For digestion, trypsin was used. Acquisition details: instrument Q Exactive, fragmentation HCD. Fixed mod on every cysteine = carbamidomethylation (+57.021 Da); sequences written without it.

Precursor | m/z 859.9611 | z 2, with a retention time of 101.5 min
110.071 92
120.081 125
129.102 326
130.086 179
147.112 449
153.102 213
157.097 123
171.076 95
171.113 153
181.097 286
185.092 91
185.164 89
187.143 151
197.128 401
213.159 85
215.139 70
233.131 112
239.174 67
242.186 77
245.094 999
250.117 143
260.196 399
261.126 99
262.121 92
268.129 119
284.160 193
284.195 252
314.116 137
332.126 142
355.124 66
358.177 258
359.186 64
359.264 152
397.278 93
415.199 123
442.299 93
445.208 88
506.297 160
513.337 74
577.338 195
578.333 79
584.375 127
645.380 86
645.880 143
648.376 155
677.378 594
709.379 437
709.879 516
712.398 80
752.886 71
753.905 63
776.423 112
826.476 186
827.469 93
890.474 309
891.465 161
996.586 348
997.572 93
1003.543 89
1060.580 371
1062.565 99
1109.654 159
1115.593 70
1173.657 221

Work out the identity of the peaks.
y13-CH4SO++ at 677.378, y13++ 13C at 709.879, y1 at 147.112, y13++ at 709.379, b2-H2O at 197.128, y2 at 260.196, y10 at 1060.580, y10-CH4SO at 996.586, y1-H2O at 129.102, y8 at 890.474, int. PM(+15.99)L at 358.177, int. LGL at 284.195, y11 at 1173.657, y5 at 577.338, b3-H2O at 284.160, y8-CH4SO at 826.476, y1-NH3 at 130.086, y4 at 506.297, y6 at 648.376, y3 at 359.264, a2 at 187.143, int. SPM(+15.99) at 332.126, int. SPM(+15.99)-H2O at 314.116, y6-CH4SO at 584.375, int. PM(+15.99)LG at 415.199, y7 at 776.423, y4-CH4SO at 442.299, y9 at 1003.543, int. SPM(+15.99)L at 445.208, y2-H2O at 242.186, y5-CH4SO at 513.337, y14++ at 752.886, b2 at 215.139

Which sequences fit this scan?
ITSPM(+15.99)LGLNQAAM(+15.99)VLK
Assignment confidence: 99%

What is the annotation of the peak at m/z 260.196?
What appears at m/z 260.196 is y2, namely the last 2 residues (LK), charge 1+.

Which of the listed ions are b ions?
b2.

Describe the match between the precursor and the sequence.
The error is -1.8 ppm relative to the theoretical m/z of 859.9626.

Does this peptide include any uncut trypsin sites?
No, none.